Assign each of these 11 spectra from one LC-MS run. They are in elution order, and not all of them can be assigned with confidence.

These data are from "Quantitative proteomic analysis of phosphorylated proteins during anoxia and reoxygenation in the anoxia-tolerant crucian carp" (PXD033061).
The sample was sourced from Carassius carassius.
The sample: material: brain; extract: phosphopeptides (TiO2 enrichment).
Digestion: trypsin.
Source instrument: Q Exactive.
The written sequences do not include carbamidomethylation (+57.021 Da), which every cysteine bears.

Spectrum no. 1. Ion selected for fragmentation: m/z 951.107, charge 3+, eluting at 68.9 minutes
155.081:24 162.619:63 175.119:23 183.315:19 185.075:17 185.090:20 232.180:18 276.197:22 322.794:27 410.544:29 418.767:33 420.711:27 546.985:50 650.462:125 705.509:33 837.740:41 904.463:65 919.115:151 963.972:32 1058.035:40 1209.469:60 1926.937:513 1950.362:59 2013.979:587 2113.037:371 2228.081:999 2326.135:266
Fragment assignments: 155.081 b_2-H3PO4, 175.119 y_1, 185.090 SP internal, 904.463 y_8, 963.972 y_17^2+, 1926.937 y_17, 2013.979 y_18, 2113.037 y_19, 2228.081 y_20
Ranked matches: {"AT(ph)ANSVDVSPVTTHRTDDSTEGILER": "50%", "ATANS(ph)VDVSPVTTHRTDDSTEGILER": "35%"}
Protein match: Drebrin (dbn1, A0A6P6IVV4)
Protein positions: 302-327
Observed mass: 2850.299 Da

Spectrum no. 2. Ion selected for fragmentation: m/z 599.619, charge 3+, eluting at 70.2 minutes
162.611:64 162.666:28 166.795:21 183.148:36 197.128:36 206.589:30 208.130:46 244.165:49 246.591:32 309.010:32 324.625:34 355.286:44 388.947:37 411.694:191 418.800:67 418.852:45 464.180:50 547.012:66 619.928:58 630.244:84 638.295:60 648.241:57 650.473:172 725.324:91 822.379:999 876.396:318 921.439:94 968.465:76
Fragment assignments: 197.128 VP internal, 244.165 y_2, 324.625 b_6-H2O^2+, 411.694 y_7^2+, 638.295 y_5, 725.324 y_6, 822.379 y_7, 876.396 b_8, 921.439 y_8
Ranked matches: {"ARS(ph)PSSPIVPSCFSPK": "45%", "ARSPSS(ph)PIVPSCFSPK": "30%", "ARSPS(ph)SPIVPSCFSPK": "10%"}
Protein match: Microtubule-associated protein 1B (LOC113076140, A0A6P6N644)
Protein positions: 1598-1613
Observed mass: 1795.835 Da

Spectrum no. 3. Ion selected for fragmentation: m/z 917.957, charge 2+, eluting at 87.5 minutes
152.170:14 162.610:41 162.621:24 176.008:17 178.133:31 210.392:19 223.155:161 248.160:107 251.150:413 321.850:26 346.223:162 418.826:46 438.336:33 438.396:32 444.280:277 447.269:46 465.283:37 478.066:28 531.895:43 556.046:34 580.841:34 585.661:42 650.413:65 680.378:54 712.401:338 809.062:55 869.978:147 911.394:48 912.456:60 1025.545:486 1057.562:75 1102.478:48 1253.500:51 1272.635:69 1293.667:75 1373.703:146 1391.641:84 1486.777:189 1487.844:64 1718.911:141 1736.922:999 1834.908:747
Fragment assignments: 223.155 a_2, 248.160 y_2, 251.150 b_2, 346.223 b_3-H2O, 444.280 y_4, 447.269 b_4-H2O, 465.283 b_4, 680.378 b_6, 712.401 y_7, 912.456 b_8-H3PO4, 1025.545 b_9-H3PO4, 1057.562 y_10-H3PO4, 1293.667 b_12-H3PO4, 1373.703 y_13-H3PO4, 1391.641 b_12, 1486.777 y_14-H3PO4, 1834.908 precursor
Ranked matches: {"HLLTSQYS(ph)LPGNPVTK": "99%"}
Calculated monoisotopic mass: 1833.9026 Da
Observed mass: 1833.899 Da

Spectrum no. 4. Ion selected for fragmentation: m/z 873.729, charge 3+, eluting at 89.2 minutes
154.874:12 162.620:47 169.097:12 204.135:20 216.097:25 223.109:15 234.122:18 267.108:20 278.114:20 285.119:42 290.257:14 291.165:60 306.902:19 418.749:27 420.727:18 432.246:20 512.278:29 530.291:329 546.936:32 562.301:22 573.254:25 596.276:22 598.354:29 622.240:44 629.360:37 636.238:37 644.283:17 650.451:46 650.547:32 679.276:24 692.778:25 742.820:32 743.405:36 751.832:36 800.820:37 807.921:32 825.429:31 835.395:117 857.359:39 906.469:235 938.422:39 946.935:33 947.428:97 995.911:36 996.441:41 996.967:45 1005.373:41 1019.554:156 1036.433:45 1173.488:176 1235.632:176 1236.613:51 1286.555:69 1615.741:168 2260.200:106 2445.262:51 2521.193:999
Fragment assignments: 169.097 PA internal, 204.135 y_2, 216.097 b_2, 267.108 HE internal, 278.114 YN internal, 285.119 b_3-H3PO4, 291.165 y_3, 512.278 y_6-H2O, 530.291 y_6, 629.360 y_7, 636.238 b_10^2+, 679.276 b_6-H3PO4, 692.778 b_11^2+, 743.405 y_8, 751.832 b_13-H3PO4^2+, 800.820 b_13^2+, 807.921 y_15^2+, 857.359 b_14^2+, 906.469 y_9, 946.935 b_16-H3PO4^2+, 995.911 b_16^2+, 996.441 b_17-H3PO4^2+, 1005.373 b_8, 1019.554 y_10, 1036.433 b_9-H3PO4, 1173.488 b_10-H3PO4, 1235.632 y_12, 1286.555 b_11-H3PO4, 1615.741 b_14-H3PO4
Ranked matches: {"SQS(ph)QHELDEHLSELYNVPAASGK": "95%", "S(ph)QSQHELDEHLSELYNVPAASGK": "5%"}
Calculated monoisotopic mass: 2618.1650 Da
Observed mass: 2618.165 Da

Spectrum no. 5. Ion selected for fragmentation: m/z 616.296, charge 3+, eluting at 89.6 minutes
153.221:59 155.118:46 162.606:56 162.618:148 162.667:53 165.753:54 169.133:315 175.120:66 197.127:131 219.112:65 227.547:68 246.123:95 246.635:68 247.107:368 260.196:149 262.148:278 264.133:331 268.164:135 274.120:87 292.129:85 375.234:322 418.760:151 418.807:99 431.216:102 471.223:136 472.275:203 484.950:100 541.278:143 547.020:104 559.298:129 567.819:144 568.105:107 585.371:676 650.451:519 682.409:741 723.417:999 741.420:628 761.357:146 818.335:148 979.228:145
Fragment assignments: 175.120 y_1, 262.148 y_2, 264.133 a_2, 268.164 PVA internal, 274.120 b_2-H2O, 292.129 b_2, 375.234 y_3, 471.223 b_4-NH3, 541.278 b_5-H2O, 559.298 b_5, 585.371 y_5, 741.420 y_7-H3PO4, 761.357 b_7-H2O
Ranked matches: {"QYPVAYGTQSS(ph)PILSR": "75%", "QYPVAYGTQS(ph)SPILSR": "15%"}
Protein match: Tensin-1 isoform X1 (tns1b, A0A6P6KLZ7)
Protein positions: 1331-1346
Observed mass: 1845.866 Da

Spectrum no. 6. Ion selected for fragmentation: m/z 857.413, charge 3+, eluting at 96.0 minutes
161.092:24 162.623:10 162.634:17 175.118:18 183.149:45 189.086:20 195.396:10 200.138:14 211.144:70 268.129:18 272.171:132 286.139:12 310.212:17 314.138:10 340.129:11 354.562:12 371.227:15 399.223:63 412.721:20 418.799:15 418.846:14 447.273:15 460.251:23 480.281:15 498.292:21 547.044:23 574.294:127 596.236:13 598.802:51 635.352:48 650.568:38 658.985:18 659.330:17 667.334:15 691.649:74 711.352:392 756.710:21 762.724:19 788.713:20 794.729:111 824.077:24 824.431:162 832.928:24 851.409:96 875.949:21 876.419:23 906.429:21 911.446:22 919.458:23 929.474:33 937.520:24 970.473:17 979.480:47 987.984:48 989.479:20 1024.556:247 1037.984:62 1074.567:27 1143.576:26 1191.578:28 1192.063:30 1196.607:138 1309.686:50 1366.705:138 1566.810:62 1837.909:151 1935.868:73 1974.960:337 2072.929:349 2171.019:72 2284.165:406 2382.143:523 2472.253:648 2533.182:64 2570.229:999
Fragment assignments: 161.092 a_2, 175.118 y_1, 183.149 PL-CO internal, 189.086 b_2, 211.144 PL internal, 268.129 b_3-H2O, 272.171 y_2, 286.139 b_3, 310.212 PLV internal, 371.227 a_4, 399.223 b_4, 412.721 y_7^2+, 447.273 PLVH internal, 460.251 y_4, 480.281 b_5-H2O, 498.292 b_5, 574.294 y_5, 598.802 y_11^2+, 635.352 b_6, 667.334 b_14-H3PO4^2+, 711.352 y_6, 824.431 y_7, 851.409 precursor-H2O^3+, 906.429 b_9-H3PO4, 919.458 y_18-H3PO4^2+, 937.520 y_8, 987.984 y_19-H3PO4^2+, 1024.556 y_9, 1191.578 y_22^2+, 1196.607 y_11, 1309.686 y_12, 1366.705 y_13, 1566.810 y_15, 1837.909 y_18-H3PO4, 1935.868 y_18, 1974.960 y_19-H3PO4, 2072.929 y_19, 2284.165 y_22-H3PO4, 2382.143 y_22, 2570.229 precursor
Ranked matches: {"TSPLVHSDS(ph)SLGLGDSLLHNSTPR": "60%", "TSPLVHS(ph)DSSLGLGDSLLHNSTPR": "25%", "TSPLVHSDSS(ph)LGLGDSLLHNSTPR": "15%"}
Protein match: Echinoderm microtubule-associated protein-like 4 (LOC113113043, A0A6P6QP79)
Protein positions: 907-930
Observed mass: 2569.217 Da

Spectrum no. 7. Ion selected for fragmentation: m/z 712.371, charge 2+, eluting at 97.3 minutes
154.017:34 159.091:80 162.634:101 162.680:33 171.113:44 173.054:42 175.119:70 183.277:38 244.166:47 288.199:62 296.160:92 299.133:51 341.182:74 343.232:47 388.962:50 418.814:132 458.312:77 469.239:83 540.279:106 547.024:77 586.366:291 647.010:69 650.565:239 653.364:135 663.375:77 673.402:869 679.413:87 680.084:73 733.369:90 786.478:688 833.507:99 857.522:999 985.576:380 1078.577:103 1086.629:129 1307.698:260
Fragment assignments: 171.113 b_2, 175.119 y_1, 288.199 y_2, 341.182 b_4-H3PO4, 458.312 y_4, 469.239 b_5-H3PO4, 540.279 b_6-H3PO4, 586.366 y_6, 653.364 b_7-H3PO4, 663.375 precursor-H3PO4^2+, 673.402 y_7, 786.478 y_8, 857.522 y_9, 985.576 y_10, 1086.629 y_11
Ranked matches: {"AVS(ph)TQALSGAGILR": "98%"}
Calculated monoisotopic mass: 1422.7232 Da
Observed mass: 1422.727 Da

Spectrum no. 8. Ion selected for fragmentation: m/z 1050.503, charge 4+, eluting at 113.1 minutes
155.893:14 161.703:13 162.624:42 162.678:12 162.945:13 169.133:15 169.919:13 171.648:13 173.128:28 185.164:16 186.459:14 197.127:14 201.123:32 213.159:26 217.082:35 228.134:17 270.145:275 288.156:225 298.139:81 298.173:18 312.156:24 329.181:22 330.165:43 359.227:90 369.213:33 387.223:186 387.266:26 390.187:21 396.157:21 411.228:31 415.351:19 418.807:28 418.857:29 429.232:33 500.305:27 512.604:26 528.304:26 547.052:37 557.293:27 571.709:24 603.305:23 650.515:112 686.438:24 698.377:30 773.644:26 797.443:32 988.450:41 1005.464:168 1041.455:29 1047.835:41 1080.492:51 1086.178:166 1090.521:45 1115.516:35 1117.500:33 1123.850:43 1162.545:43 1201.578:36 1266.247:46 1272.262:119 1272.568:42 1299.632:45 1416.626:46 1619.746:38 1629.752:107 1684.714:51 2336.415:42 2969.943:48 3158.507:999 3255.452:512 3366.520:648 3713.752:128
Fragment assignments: 169.133 PV-CO internal, 173.128 SL-CO internal, 185.164 LV-CO internal, 197.127 PV internal, 201.123 SL internal, 213.159 LV internal, 217.082 DT internal, 228.134 VQ internal, 270.145 b_3-H2O, 288.156 b_3, 298.173 PVT internal, 312.156 LDT-H2O internal, 329.181 TVQ internal, 330.165 LDT internal, 359.227 a_4, 369.213 b_4-H2O, 387.223 b_4, 429.232 VLDT internal, 500.305 b_5, 698.377 b_7-H2O, 797.443 b_8-H2O, 988.450 y_9-NH3, 1005.464 y_9, 1086.178 y_30^3+, 1272.568 y_23^2+, 1299.632 b_24^2+, 1619.746 y_30-H2O^2+, 3158.507 y_30-H3PO4, 3366.520 y_31-H2O
Ranked matches: {"SSLVLDTVQPVTQTDATQGKDYLHSAGTIS(ph)PTSSLEEDK": "25%", "SSLVLDTVQPVTQTDATQGKDY(ph)LHSAGTISPTSSLEEDK": "20%", "SSLVLDTVQPVTQTDATQGKDYLHSAGT(ph)ISPTSSLEEDK": "5%"}
Observed mass: 4197.983 Da

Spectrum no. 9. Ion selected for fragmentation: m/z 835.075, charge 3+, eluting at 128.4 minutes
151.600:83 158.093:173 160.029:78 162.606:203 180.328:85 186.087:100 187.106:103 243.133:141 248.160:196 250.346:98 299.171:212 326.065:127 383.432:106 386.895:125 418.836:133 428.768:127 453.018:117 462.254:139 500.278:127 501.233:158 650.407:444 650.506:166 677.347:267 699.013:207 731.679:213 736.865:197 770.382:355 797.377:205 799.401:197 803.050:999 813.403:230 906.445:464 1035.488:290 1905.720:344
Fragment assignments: 158.093 a_2, 186.087 b_2, 248.160 y_2, 299.171 b_3, 462.254 y_4, 501.233 b_5, 677.347 y_6, 799.401 b_8, 906.445 y_8, 1035.488 y_9
Ranked matches: {"NAIDSLNAQLGELEETQNTDVTK": "90%"}
Calculated monoisotopic mass: 2502.2086 Da
Protein match: Neurofilament light polypeptide (LOC113112912, A0A6P6QQL8)
Protein positions: 303-325
Observed mass: 2502.203 Da

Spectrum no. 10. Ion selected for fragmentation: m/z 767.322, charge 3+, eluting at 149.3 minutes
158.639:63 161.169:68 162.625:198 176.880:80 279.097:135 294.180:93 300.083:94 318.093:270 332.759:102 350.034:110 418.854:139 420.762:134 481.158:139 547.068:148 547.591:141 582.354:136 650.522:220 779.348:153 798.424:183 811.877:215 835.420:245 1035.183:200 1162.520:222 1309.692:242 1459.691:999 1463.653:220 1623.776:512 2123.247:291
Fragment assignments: 279.097 DY internal, 294.180 y_2, 300.083 b_3-H2O, 318.093 b_3, 481.158 b_4, 779.348 y_13^2+, 811.877 y_14-H3PO4^2+, 835.420 y_7, 1162.520 y_10-H3PO4, 1459.691 y_13-H3PO4
Ranked matches: {"DSDYVYPSLES(ph)EEDSPIFK": "45%", "DSDYVYPS(ph)LESEEDSPIFK": "25%", "DSDYVYPSLESEEDS(ph)PIFK": "20%"}
Observed mass: 2298.944 Da

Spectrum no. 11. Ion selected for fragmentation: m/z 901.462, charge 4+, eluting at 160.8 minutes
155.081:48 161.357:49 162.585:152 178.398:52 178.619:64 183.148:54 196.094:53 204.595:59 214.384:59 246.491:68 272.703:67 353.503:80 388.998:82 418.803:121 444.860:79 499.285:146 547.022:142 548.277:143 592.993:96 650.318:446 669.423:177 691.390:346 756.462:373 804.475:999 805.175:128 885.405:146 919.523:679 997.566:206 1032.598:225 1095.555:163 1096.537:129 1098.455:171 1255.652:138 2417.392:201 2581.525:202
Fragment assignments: 499.285 y_9-H3PO4^2+, 548.277 y_9^2+, 691.390 b_6, 804.475 b_7, 885.405 y_7, 997.566 y_9-H3PO4, 1095.555 y_9
Ranked matches: {"LIQHAQIPPEDSEIITNMAHLGVPIITDS(ph)TLR": "30%", "LIQHAQIPPEDSEIITNMAHLGVPIITDST(ph)LR": "15%", "LIQHAQIPPEDSEIITNMAHLGVPIIT(ph)DSTLR": "10%"}
Observed mass: 3601.819 Da